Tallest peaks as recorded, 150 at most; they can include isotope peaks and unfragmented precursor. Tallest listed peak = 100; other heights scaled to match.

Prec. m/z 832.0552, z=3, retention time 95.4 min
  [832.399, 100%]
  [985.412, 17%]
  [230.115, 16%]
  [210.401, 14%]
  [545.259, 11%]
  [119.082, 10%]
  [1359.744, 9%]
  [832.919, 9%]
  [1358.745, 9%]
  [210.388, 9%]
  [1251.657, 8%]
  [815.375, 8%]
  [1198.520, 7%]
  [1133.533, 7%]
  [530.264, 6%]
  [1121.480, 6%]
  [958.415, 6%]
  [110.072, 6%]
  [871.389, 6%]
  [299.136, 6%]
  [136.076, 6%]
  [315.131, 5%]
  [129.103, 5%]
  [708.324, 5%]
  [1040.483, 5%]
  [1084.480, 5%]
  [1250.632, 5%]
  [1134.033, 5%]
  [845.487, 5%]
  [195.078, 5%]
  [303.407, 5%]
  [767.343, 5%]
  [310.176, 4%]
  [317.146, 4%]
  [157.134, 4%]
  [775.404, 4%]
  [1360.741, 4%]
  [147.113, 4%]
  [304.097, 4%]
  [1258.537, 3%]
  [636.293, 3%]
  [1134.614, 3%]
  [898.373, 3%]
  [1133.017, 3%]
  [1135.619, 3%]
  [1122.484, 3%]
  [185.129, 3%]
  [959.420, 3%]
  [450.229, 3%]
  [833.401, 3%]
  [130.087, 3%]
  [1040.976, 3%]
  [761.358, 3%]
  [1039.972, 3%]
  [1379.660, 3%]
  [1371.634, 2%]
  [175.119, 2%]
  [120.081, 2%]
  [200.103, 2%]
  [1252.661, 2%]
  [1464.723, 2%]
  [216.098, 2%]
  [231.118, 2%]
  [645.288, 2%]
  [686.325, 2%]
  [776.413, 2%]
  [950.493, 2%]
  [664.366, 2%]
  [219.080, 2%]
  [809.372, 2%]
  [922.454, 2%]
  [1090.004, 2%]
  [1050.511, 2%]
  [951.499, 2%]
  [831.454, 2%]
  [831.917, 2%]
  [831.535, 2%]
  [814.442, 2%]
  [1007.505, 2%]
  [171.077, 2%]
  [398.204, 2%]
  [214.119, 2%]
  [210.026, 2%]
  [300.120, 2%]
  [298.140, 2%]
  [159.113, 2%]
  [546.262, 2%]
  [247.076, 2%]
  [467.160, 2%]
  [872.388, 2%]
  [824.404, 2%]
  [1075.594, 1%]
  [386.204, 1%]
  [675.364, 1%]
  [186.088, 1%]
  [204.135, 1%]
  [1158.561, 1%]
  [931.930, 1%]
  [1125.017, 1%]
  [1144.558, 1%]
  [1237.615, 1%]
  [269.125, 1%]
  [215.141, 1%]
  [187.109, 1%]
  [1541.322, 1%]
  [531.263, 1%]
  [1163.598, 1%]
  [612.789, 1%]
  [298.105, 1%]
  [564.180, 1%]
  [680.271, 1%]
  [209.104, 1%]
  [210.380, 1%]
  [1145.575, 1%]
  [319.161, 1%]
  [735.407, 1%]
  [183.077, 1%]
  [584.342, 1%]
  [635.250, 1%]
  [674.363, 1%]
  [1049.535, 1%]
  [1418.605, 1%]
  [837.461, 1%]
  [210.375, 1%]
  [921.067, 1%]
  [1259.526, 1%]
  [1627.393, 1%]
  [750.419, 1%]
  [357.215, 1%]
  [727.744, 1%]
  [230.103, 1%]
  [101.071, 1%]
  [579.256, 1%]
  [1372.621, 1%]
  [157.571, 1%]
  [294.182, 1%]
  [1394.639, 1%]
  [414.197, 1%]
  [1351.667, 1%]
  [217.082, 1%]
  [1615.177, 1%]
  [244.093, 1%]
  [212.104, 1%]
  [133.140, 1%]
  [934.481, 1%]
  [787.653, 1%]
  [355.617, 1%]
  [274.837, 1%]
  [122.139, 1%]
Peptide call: TQSVSETDKFLHYSPEDGYYK (99%)
Mods: none
Molecular formula: C112H160N26O39
Intensity explained: 25%
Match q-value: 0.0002
From protein: Luciferin 4-monooxygenase (pdgy, Q9VXZ8)
Observed mass: 2493.144 Da
Stretches of unproven order: T1-Q2, S5-E6, T7-F10, P15-E16, G18-Y19
What each peak is:
| m/z | ion |
|---|---|
| 101.071 | Q immonium |
| 110.072 | H immonium |
| 120.081 | F immonium |
| 129.103 | y(1)-H2O |
| 130.087 | y(1)-NH3 |
| 136.076 | Y immonium |
| 147.113 | y(1) |
| 212.104 | b(2)-H2O |
| 230.115 | b(2) |
| 231.118 | b(2) iso1 |
| 299.136 | b(3)-H2O |
| 300.120 | b(3)-NH3 |
| 310.176 | y(2) |
| 317.146 | b(3) |
| 398.204 | b(4)-H2O |
| 530.264 | y(4) |
| 531.263 | y(4) iso1 |
| 645.288 | y(5) |
| 686.325 | y(11)++ |
| 815.375 | y(13)-NH3++ |
| 871.389 | y(7) |
| 872.388 | y(7) iso1 |
| 931.930 | y(15)++ |
| 958.415 | y(8) |
| 959.420 | y(8) iso1 |
| 1039.972 | y(17)++ |
| 1040.483 | y(17)++ iso1 |
| 1040.976 | y(17)++ iso2 |
| 1084.480 | b(19)-NH3++ |
| 1121.480 | y(9) |
| 1122.484 | y(9) iso1 |
| 1133.017 | y(19)++ |
| 1258.537 | y(10) |
| 1371.634 | y(11) |

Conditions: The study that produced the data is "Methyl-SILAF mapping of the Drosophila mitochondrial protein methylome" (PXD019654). Species: Drosophila melanogaster. enzyme=trypsin. Acquired with HCD fragmentation.